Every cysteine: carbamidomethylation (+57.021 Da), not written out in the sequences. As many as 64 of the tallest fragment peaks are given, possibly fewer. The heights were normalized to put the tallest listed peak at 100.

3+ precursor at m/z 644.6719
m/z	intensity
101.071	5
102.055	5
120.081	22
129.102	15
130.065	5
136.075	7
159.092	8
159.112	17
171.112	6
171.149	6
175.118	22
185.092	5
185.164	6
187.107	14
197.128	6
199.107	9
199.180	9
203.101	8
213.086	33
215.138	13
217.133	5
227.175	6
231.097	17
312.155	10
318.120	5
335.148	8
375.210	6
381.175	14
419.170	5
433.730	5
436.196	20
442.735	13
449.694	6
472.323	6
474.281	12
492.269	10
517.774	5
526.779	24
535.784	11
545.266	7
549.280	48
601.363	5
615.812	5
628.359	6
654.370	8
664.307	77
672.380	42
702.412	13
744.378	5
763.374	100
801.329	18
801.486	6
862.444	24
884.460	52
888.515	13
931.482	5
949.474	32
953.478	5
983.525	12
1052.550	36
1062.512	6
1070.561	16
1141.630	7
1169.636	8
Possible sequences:
1. AFRVPTPDVSVVDLTCR	99%
PTMs: only the fixed ones
Explained intensity: 76%
Bond coverage: 12 of 16
Protein: Glyceraldehyde-3-phosphate dehydrogenase, testis-specific (GAPDHS, O14556)
Measured neutral mass: 1930.994 Da
Stretches of unproven order: A1-R3, P5-T6, P7-D8
Fragment matches: {"763.37": "y6", "664.31": "y5", "884.46": "b8", "549.28": "y4", "672.38": "b6", "1052.55": "b10-H2O", "213.09": "internal PD", "949.47": "y8", "862.44": "y7", "526.78": "b10-H2O++", "120.08": "F immonium", "175.12": "y1", "436.20": "y3", "159.11": "internal VS-CO", "1070.56": "b10", "187.11": "internal VS", "215.14": "internal LT", "442.74": "b8++", "983.53": "b9", "474.28": "b4", "535.78": "b10++", "312.16": "internal PDV", "492.27": "b9++", "199.11": "internal PT", "335.15": "y2", "1169.64": "b11", "654.37": "b6-H2O", "1141.63": "a11", "197.13": "internal VP", "171.11": "internal PT-CO", "375.21": "b3", "419.17": "y3-NH3", "318.12": "y2-NH3", "185.09": "internal PD-CO", "433.73": "b8-H2O++"}

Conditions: The analysed material came from Homo sapiens. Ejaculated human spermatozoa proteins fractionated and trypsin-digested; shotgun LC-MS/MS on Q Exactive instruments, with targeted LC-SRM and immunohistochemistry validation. Fragment ions were generated by HCD.